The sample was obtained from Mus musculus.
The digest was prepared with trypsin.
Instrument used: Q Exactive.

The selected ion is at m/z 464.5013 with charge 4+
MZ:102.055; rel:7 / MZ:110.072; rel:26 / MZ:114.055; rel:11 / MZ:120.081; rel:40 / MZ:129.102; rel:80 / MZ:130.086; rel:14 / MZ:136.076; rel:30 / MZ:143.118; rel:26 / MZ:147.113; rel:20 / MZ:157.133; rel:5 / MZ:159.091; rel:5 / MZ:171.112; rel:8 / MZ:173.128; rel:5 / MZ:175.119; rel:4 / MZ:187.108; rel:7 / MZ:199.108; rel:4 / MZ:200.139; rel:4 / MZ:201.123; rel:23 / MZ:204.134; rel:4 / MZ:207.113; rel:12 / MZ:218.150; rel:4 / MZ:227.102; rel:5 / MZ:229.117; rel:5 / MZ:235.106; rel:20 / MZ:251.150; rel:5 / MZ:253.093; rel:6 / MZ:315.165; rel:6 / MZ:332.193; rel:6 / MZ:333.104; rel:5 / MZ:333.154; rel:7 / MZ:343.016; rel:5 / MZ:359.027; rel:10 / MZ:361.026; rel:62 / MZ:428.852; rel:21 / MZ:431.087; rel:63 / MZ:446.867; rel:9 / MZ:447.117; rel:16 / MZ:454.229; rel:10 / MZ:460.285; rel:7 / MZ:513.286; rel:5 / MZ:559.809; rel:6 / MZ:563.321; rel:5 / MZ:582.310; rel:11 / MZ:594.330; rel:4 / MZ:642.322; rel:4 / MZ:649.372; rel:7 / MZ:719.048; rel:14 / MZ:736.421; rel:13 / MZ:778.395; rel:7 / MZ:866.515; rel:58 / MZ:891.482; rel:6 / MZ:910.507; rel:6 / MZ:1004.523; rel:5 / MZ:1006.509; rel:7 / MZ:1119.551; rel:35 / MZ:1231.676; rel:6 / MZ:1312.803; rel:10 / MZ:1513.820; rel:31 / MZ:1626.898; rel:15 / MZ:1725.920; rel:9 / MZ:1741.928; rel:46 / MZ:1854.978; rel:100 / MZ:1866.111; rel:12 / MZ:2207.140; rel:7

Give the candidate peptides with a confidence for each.
[Acetyl]-ADLHRQLQDYLKQGK
How sure: 99%

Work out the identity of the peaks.
110.072 = Imm-H, 114.055 = b1, 129.102 = y1-H2O, 130.086 = y1-NH3, 136.076 = Imm-Y, 147.113 = y1, 187.108 = y2-NH3, 204.134 = y2, 315.165 = y3-NH3, 332.193 = y3, 460.285 = y4, 736.421 = y6, 1004.523 = b8, 1119.551 = b9, 1513.820 = y12, 1626.898 = y13, 1741.928 = y14, 1854.978 = precursor

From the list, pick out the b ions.
b1, b8 and b9.

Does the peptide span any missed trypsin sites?
2 in total, after R5 and K12.

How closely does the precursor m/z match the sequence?
We calculate m/z 464.5010, so the error is +0.7 ppm.